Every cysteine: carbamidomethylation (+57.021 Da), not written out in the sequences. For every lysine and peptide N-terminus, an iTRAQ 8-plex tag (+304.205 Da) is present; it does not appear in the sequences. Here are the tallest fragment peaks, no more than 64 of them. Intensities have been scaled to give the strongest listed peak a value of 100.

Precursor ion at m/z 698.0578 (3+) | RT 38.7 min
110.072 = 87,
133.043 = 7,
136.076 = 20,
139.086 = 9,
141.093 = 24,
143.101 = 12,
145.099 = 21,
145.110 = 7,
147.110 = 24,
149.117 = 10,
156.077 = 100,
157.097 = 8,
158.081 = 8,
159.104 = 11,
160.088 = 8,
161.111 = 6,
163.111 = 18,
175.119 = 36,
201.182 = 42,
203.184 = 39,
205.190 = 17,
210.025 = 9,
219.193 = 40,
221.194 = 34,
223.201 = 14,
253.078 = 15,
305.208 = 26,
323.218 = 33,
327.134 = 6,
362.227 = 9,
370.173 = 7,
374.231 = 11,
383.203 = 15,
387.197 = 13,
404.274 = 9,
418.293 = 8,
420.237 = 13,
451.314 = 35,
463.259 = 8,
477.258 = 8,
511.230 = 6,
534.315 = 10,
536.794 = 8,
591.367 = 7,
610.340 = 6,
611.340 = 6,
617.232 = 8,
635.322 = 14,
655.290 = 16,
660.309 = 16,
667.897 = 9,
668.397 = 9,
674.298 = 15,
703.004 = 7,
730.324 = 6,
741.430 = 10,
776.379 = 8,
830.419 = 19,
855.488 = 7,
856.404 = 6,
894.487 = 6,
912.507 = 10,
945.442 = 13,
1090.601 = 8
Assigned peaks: y1 +H 156.077 | y4 +GGI 383.203 | b4 635.322 | b5++ +K 534.315 | b8++ +PGI 667.897 | b9++ +F 741.430 | b11++ +ID 855.488 | b13++ +GG 912.507 | imm(H) 110.072 | b8++ iso1 668.397
ID: GGTDKPGIFIDGGIH (0.99)
Molecular formula: C80[13C]14H150N24[15N]2O27
Backbone bonds with an ion: 7 of 14
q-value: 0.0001
Protein match: Carboxypeptidase B (Q20AS8)
Position in protein: 43-57
Protein's organism: Penaeus vannamei
Neutral mass: 2091.152 Da
Specificity: one end was not made by the enzyme

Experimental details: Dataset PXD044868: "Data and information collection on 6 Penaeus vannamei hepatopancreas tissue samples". Organism: Penaeus vannamei. The protease used was trypsin. The instrument in this experiment was Q Exactive HF.